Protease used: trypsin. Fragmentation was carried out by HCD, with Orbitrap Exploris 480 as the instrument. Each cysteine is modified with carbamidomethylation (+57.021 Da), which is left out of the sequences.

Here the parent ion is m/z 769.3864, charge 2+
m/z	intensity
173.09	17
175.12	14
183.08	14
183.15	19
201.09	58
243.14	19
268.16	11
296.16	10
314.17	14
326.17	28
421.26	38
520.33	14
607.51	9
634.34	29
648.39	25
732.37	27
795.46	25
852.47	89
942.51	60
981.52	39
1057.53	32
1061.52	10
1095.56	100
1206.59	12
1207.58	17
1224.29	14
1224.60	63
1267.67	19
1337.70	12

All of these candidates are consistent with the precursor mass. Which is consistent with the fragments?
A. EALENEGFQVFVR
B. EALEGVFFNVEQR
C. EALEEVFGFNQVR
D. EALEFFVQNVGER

A, sequence EALENEGFQVFVR. Ion types: b and y; matched: 11 for A, 6 for B, 6 for C and 6 for D.

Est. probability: 99%
Fragment ions:
1095.56  y9
852.47  y7
1224.60  y10
201.09  b2
981.52  y8
421.26  y3
648.39  y5
243.14  int. LE
1207.58  y10-NH3
173.09  a2
520.33  y4
175.12  y1
314.17  b3
183.08  b2-H2O
1337.70  y11
1206.59  y10-H2O
296.16  b3-H2O